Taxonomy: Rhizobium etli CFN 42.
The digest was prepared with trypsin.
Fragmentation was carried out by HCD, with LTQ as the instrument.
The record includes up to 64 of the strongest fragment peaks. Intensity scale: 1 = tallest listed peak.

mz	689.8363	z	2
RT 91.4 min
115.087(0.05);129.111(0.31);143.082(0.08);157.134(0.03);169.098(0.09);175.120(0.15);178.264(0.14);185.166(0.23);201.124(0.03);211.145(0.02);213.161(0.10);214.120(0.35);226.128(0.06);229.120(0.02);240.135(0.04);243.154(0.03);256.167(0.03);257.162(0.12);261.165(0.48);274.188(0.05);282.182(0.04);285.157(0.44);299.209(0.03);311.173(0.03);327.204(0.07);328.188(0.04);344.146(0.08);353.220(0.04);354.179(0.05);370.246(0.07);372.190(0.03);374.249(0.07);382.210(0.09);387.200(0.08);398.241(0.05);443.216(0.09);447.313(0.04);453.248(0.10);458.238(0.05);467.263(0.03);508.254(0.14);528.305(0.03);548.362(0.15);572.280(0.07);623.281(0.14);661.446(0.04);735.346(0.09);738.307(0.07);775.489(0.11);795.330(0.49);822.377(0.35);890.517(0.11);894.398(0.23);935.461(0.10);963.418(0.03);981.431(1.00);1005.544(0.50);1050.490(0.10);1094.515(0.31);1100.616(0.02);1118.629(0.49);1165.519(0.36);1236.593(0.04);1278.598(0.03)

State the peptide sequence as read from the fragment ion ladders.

From precursor m/z 689.8363 and charge 2+, the neutral mass comes to 1377.658 Da.

From the C-terminus, the y series, with water plus one proton (19.018) as its origin:
y1 175.120: +156.102 = R
y? 508.254: +333.134 = maybe F + W, or M(+15.99) + W; order not shown
y? 623.281: +115.027 = D
y? 738.307: +115.026 = D
y? 795.330: +57.023 = G
y? 894.398: +99.068 = V
y? 981.431: +87.033 = S
y? 1094.515: +113.084 = L/I
y? 1236.593: +142.078 = maybe A + A
The last y ion falls 142.07 short of MH+, which corresponds to maybe A + A

Take a proton (1.007) as the start and read the b series from the N-terminus:
b2 143.082: +142.075 = maybe A + A
b3 214.120: +71.038 = A
b4 285.157: +71.037 = A
b5 398.241: +113.084 = L/I

Result: (142.075 Da)AALSVGDD(333.134 Da)R, incomplete where a mass is shown. Any L could be I.

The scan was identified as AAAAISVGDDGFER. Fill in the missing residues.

142.075 = AA (calculated 142.074)
333.134 = GFE (calculated 333.132)
Calculated mass 1377.652 Da; observed 1377.658 Da.

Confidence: very strong, 99%
Peak assignments: y9+ at 981.431; y7+ at 795.330; b4+ at 285.157; b3+ at 214.120; y10+ at 1094.515; y8+ at 894.398; y1+ at 175.120; y4+ at 508.254; y5+ at 623.281; a4+ at 257.162; b2+ at 143.082; internal-AAAI at 327.204; a5+ at 370.246; y6+ at 738.307; b5+ at 398.241; a2+ at 115.087; y12+ at 1236.593; y9-H2O+ at 963.418; internal-AAI at 256.167; b6-H2O+ at 467.263; internal-IS at 201.124